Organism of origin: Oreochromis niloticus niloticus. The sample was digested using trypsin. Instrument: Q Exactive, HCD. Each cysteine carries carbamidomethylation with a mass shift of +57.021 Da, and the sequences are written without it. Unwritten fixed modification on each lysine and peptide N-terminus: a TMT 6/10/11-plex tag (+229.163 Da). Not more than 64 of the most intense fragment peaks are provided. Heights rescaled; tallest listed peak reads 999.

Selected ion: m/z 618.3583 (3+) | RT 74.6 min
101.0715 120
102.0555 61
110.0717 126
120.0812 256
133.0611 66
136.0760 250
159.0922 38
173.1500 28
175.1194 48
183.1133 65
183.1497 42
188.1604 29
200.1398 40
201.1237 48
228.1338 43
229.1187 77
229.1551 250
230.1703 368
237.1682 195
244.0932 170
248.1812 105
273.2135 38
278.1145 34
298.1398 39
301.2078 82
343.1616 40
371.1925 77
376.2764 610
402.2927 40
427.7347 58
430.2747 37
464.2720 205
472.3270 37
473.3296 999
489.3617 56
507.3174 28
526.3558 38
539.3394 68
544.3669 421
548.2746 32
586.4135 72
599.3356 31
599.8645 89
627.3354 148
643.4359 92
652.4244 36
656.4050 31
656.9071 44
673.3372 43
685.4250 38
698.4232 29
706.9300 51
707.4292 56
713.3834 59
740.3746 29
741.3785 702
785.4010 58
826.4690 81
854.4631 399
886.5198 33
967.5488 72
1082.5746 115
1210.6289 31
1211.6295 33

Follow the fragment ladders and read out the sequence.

Precursor m/z 618.3583, charge 3+, neutral mass 1852.053 Da.

Starting from water plus a proton (19.018), the y series reads from the C-terminus:
y1 376.2764: +357.2586 = K(+229.16)
y2 473.3296: +97.0532 = P
y3 544.3669: +71.0373 = A
y4 643.4359: +99.0690 = V
y6 886.5198: +243.0839 = a gap (could be D + Q, or E + N, or G + W, in either order)
Gap from the last y ion to MH+: 966.54 = a gap of unknown composition

Beginning at a proton (1.007), read the b ions from the N-terminus:
b1 301.2078: +300.2005 = A with the terminal +229.16
b2 464.2720: +163.0642 = Y
b3 627.3354: +163.0634 = Y
b4 741.3785: +114.0431 = N
b5 854.4631: +113.0846 = L/I
b6 967.5488: +113.0857 = L/I
b7 1082.5746: +115.0258 = possibly D
b8 1210.6289: +128.0543 = Q

These singly charged ions give only part of the sequence: AYYNLL[115.0258 Da]QVAPK. I and L are not distinguished.

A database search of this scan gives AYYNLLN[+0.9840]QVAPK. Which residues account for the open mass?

N[+0.9840] accounts for the 115.0258 gap (calc. 115.027).
Whole peptide: calculated 1852.050 Da, measured 1852.053.

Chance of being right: 98%
Fragment annotation: Q immonium 101.0715 | Y immonium 136.0760 | internal NL-CO 200.1398 | internal LN[+0.9840]-CO 201.1237 | internal NL 228.1338 | internal LN[+0.9840] 229.1187 | intact tag 230.1703 | y2++ 237.1682 | internal N[+0.9840]Q 244.0932 | a1+ 273.2135 | internal YN 278.1145 | b1+ 301.2078 | internal N[+0.9840]QV 343.1616 | y1+ 376.2764 | b2+ 464.2720 | y2+ 473.3296 | y3-H2O+ 526.3558 | y3+ 544.3669 | a3+ 599.3356 | b3+ 627.3354 | y4+ 643.4359 | a4+ 713.3834 | b4+ 741.3785 | a5+ 826.4690 | b5+ 854.4631 | y6+ 886.5198 | b6+ 967.5488 | b7+ 1082.5746 | b8+ 1210.6289 | b8+ iso1 1211.6295